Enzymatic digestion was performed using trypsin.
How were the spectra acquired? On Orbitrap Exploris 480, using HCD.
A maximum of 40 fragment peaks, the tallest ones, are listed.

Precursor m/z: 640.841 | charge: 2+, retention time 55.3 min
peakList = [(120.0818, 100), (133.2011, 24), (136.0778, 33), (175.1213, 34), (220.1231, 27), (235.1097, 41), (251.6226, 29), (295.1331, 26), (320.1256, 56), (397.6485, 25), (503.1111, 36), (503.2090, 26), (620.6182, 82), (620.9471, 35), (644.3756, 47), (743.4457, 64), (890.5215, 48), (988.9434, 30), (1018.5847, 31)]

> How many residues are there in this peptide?
12 residues long.

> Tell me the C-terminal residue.
The residue is arginine (R).

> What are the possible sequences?
DFGAFVEALVGR
Confidence in the match: 0.99
Close rivals: none in contention

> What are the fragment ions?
{"120.0818": "immonium F", "175.1213": "y1", "235.1097": "a2", "320.1256": "b3", "644.3756": "y6", "743.4457": "y7", "890.5215": "y8", "1018.5847": "y10"}

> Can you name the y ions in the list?
y1, y6, y7, y8 and y10.

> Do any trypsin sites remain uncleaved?
The peptide contains none.